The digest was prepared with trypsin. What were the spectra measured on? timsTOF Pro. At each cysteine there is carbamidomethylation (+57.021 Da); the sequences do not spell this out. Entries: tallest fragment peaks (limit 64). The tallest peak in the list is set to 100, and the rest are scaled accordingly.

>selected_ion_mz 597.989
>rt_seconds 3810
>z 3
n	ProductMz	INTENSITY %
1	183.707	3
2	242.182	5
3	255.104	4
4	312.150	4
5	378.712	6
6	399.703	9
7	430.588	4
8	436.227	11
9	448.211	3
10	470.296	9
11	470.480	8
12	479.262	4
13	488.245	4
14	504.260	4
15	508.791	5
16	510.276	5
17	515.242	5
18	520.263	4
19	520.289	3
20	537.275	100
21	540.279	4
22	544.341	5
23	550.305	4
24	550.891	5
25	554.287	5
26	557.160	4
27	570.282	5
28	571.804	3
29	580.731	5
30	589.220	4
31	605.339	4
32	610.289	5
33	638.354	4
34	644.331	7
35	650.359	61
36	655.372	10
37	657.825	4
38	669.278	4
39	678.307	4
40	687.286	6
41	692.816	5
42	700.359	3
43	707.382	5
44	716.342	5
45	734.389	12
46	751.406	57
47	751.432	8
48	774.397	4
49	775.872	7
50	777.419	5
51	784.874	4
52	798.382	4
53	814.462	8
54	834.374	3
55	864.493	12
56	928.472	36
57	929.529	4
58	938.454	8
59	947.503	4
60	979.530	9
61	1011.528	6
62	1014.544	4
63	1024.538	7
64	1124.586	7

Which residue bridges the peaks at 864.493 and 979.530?
That is a gap of 115.037, so it matches aspartate (D) (residue mass 115.027).

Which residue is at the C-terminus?
Arginine, written R.

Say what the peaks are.
436.23 [y3], 537.28 [y4], 650.36 [y5], 751.41 [y6], 864.49 [y7], 979.53 [y8], 242.18 [b2], 470.30 [b4], 655.37 [b6], 378.71 [b7++], 928.47 [b9], 571.80 [b11++], 734.39 [y6-NH3], 638.35 [b6-NH3], 1024.54 [b10-NH3], 1124.59 [b11-H2O]

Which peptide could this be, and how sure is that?
LKLDGQTGDLTITNFR (secure, 99%)

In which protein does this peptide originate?
Immunoglobulin domain-containing protein (A0A8C1KQS0, Cyprinus carpio), residues 78 to 93; it is shared, with other genes numbering 3.

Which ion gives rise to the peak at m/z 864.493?
Ion y7 is the peak at m/z 864.493: the last 7 residues (LTITNFR), charge 1+.